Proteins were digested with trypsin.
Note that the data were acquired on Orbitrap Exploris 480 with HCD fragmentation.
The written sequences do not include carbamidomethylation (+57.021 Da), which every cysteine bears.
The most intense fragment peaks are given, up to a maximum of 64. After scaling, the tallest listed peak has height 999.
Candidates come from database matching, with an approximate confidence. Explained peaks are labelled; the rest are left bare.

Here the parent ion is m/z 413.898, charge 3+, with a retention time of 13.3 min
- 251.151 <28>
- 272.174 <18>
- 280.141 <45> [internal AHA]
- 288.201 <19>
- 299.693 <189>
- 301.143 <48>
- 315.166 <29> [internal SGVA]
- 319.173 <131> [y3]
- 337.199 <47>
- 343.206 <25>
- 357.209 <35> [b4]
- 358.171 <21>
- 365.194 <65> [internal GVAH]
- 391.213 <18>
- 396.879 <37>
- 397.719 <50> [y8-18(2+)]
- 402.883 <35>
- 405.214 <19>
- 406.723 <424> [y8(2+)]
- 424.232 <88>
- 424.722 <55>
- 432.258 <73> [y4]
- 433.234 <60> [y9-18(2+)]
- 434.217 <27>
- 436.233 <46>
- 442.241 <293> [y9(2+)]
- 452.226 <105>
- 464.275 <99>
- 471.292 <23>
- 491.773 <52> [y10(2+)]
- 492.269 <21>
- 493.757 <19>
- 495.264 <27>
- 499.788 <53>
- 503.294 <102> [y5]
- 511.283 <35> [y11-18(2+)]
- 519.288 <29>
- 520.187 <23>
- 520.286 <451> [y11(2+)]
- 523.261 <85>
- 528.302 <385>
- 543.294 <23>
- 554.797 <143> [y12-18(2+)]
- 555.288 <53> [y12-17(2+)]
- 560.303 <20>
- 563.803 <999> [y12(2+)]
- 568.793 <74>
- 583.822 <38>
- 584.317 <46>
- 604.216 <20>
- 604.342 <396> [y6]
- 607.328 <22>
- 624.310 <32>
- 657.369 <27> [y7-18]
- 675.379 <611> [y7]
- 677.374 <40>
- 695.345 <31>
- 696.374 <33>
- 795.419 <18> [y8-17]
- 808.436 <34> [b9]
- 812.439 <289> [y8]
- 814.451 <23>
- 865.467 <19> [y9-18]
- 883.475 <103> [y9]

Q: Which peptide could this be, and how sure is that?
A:
- LSGVAHATAIGSR - confident